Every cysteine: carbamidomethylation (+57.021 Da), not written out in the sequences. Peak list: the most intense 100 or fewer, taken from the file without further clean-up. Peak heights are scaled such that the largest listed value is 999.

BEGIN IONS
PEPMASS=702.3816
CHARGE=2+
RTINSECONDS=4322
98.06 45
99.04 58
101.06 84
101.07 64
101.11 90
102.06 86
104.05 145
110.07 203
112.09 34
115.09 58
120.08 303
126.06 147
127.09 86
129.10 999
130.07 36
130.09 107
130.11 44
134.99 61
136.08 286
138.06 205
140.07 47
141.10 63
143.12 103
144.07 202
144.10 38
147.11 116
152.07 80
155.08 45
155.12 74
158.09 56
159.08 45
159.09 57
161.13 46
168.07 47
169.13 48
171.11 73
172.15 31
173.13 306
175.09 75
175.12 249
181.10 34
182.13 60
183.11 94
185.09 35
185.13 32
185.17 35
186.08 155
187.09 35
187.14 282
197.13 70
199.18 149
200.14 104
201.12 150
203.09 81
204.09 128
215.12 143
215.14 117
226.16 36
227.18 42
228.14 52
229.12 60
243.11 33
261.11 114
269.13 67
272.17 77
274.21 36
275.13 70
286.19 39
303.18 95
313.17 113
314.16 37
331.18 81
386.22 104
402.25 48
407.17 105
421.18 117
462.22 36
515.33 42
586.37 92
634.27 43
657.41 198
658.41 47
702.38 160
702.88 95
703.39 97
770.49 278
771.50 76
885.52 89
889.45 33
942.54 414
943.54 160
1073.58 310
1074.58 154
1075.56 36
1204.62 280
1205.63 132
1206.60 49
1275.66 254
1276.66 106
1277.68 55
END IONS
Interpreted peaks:
y1 +R: 175.12
y3 +GA: 303.18
y4 +V: 402.25
y5 +L: 515.33
y6 +A: 586.37
y7 +A: 657.41
y8 +I: 770.49
y9 +D: 885.52
y10 +G: 942.54
y11 +M: 1073.58
y12 +M: 1204.62
y13 +A: 1275.66
b2 +KA: 200.14
b3 +M: 331.18
b4 +M: 462.22
b6 +GD: 634.27
y1-NH3: 158.09
b2-H2O: 182.13
b2-NH3: 183.11
b3-H2O: 313.17
b3-NH3: 314.16
a1: 101.11
a2: 172.15
prec²⁺: 702.38
internal VGA: 228.14
immonium M: 104.05
immonium R-NH3: 112.09
y7 iso1: 658.41
prec²⁺ iso1: 702.88
y8 iso1: 771.50
y10 iso1: 943.54
y11 iso1: 1074.58
y12 iso1: 1205.63
y13 iso1: 1276.66
Assignment: KAMMGDIAALVGAR (confidence 0.99)
Chemical formula: C59H106N18O17S2 | Precursor mass error: +4.4 ppm | Matched intensity: 38% | Bonds covered: 12 of 13 | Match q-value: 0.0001 | Species: Kuenenia stuttgartiensis | Measured neutral mass: 1402.749 Da | Residues the ladder does not order: G12-A13

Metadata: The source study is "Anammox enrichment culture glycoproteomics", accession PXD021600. Species listed for the study: Candidatus Kuenenia stuttgartensis and Candidatus Brocadia sapporoensis. The peptides result from digestion with trypsin. Tandem mass spectra were obtained on Q Exactive by means of HCD fragmentation.